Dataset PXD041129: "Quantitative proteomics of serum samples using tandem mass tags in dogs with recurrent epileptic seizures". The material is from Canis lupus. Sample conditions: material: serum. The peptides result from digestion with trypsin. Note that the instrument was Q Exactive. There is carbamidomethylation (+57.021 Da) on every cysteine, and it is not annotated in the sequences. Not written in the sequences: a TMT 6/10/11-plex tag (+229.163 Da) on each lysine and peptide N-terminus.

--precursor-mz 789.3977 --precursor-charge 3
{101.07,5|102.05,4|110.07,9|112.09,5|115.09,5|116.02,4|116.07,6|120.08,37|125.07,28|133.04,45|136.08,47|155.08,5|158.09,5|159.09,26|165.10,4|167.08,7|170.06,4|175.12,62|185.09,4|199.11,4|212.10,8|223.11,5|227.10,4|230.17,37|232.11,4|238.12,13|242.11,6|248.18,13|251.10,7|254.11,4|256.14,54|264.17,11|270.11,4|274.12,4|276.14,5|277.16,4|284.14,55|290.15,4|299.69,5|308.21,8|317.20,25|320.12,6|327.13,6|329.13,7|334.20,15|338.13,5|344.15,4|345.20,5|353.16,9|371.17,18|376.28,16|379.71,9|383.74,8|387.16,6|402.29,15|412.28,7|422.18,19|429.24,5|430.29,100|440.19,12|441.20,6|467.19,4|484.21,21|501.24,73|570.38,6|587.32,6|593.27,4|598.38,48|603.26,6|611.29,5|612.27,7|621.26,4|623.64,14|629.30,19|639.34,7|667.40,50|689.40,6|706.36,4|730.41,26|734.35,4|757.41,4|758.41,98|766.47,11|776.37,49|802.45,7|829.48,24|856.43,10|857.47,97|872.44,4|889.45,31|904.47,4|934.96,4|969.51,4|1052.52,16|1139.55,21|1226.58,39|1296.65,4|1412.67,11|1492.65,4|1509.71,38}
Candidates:
- SIPACVPWSSYLFQPNDR (near certain, 99%)
PTMs: only the fixed ones | Elemental formula: C105[13C]4H161N26[15N]O30S | Calculated monoisotopic mass: 2365.1728 Da | Error: -0.6 ppm | Share of listed intensity explained: 76% | Cleavages seen: 15 of 17 | Organism: Canis lupus | Precursor neutral mass: 2365.171 Da | Cleavage: one end was not made by the enzyme
Explained peaks:
immonium Q: 101.07
immonium R-NH3: 112.09
immonium F: 120.08
immonium C(cam): 133.04
immonium Y: 136.08
y1-NH3: 158.09
immonium W: 159.09
y1: 175.12
int. PN: 212.10
int. SY-CO: 223.11
intact tag: 230.17
int. SY: 251.10
int. PW-CO: 256.14
int. WS: 274.12
int. FQ: 276.14
int. YL: 277.16
int. PW: 284.14
y2: 290.15
b1: 317.20
int. SSY-H2O: 320.12
int. PND: 327.13
int. PAC: 329.13
int. SSY: 338.13
int. PWS-H2O: 353.16
int. PWS: 371.17
y3-NH3: 387.16
a2: 402.29
b2-H2O: 412.28
b2: 430.29
y4-NH3: 484.21
y4: 501.24
a4: 570.38
b4: 598.38
y5-H2O: 611.29
y5-NH3: 612.27
int. PWSSY: 621.26
y5: 629.30
a5: 730.41
int. PWSSYL: 734.35
b5: 758.41
y6: 776.37
a6: 829.48
b6: 857.47
y7: 889.45
y8: 1052.52
y9: 1139.55
y10: 1226.58
b10-H2O: 1296.65
y11: 1412.67
y12: 1509.71